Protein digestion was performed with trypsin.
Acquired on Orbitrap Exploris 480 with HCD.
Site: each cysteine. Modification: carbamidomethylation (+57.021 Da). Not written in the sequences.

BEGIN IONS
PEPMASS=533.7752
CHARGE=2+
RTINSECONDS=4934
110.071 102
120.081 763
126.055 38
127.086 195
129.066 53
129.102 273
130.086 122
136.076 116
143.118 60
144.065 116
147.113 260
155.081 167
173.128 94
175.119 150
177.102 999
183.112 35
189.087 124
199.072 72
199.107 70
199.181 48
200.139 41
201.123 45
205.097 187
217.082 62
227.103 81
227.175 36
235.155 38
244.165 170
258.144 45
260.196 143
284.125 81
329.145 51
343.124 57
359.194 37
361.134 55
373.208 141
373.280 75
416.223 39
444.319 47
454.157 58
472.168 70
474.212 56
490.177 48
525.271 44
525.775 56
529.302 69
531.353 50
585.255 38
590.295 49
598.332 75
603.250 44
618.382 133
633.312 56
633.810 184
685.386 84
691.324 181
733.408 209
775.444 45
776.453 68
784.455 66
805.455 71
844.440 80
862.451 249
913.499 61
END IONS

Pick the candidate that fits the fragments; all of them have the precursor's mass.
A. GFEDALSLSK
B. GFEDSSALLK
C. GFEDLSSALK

Option: B; peptide: GFEDSSALLK. The counts of b and y ions that match are 5 for A, 9 for B and 6 for C.

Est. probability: 99%
Fragment assignments: imm(F) 120.081; y1-H2O 129.102; y1-NH3 130.086; y1 147.113; a2 177.102; int LL-CO 199.181; b2 205.097; int LL 227.175; y2 260.196; int SSAL 359.194; int DSSA 361.134; y3 373.280; y4 444.319; y5 531.353; y6 618.382; y7 733.408; y8-H2O 844.440; y8 862.451